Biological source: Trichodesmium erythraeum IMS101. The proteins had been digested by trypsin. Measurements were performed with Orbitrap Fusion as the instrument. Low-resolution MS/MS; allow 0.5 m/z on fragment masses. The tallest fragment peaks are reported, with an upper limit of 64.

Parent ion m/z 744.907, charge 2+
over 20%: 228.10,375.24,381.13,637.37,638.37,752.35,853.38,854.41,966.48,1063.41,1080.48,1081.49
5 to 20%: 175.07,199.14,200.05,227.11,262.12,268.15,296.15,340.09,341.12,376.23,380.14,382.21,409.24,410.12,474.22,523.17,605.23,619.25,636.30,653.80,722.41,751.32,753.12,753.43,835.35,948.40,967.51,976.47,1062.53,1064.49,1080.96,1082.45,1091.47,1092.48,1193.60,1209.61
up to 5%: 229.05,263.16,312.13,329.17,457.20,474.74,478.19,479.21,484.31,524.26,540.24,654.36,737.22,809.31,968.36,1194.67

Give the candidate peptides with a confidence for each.
1. (-17.03)-QALINLTDYVLSR (confidence 99%)

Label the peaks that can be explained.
[(175.07, "y1"), (262.12, "y2"), (268.15, "a3"), (296.15, "b3"), (375.24, "y3"), (376.23, "y3 isotope"), (381.13, "a4"), (409.24, "b4"), (457.20, "y4-17"), (474.22, "y4"), (523.17, "b5"), (636.30, "b6"), (637.37, "y5"), (638.37, "y5 isotope"), (653.80, "y11^2+"), (752.35, "y6"), (853.38, "y7"), (854.41, "y7 isotope"), (948.40, "y8-18"), (966.48, "y8"), (967.51, "y8 isotope"), (1062.53, "y9-18"), (1063.41, "y9-17"), (1064.49, "y9-17 isotope"), (1080.48, "y9"), (1193.60, "y10"), (1194.67, "y10 isotope"), (1209.61, "b11-18")]

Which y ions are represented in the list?
y1, y2, y3, y4, y5, y6, y7, y8, y9, y10 and y11.

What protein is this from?
Trans-hexaprenyltranstransferase (Tery_0157, Q11A23), residues 309 to 321.

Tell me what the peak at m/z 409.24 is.
m/z 409.24 is identified as b4, representing the first 4 residues (QALI), charge 1+.